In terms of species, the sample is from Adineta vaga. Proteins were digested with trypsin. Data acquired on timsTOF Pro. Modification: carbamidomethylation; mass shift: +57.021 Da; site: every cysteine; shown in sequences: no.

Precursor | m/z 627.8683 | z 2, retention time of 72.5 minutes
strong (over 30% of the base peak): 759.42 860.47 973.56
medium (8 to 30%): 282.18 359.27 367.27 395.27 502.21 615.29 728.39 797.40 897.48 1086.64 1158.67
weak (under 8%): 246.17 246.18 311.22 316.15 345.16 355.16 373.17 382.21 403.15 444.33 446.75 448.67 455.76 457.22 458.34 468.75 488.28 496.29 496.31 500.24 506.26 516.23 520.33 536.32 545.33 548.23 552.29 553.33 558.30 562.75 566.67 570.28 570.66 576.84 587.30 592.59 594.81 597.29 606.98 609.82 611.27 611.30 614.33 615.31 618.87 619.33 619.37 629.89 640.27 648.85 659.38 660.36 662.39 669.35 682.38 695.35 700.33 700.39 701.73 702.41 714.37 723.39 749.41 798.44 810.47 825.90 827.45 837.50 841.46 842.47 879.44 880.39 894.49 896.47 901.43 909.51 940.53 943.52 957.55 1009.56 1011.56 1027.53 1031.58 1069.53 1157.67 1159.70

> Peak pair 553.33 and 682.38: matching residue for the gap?
The match is glutamate (E): gap 129.05, residue mass 129.04.

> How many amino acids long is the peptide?
It has 12 residues.

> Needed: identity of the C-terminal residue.
That is lysine (K).

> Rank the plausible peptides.
PAILTGEDVIVK
Conf.: very strong

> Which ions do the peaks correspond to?
246.18 y2+, 359.27 y3+, 458.34 y4+, 702.41 y6+, 759.42 y7+, 860.47 y8+, 973.56 y9+, 1086.64 y10+, 1157.67 y11+, 282.18 b3+, 395.27 b4+, 496.31 b5+, 553.33 b6+, 682.38 b7+, 797.40 b8+, 896.47 b9+, 1009.56 b10+, 842.47 y8-H2O+, 367.27 a4+, 618.87 p-H2O++, 619.37 p-NH3++, 403.15 TGED internal

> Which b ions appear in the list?
b3, b4, b5, b6, b7, b8, b9 and b10.

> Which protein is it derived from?
ATP-dependent RNA helicase (EDS130_LOCUS23696, A0A814U7M1, Adineta ricciae), residues 329 to 340 (shared; other genes: 3).

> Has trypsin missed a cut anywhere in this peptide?
No, none.

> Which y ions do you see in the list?
y2, y3, y4, y6, y7, y8, y9, y10 and y11.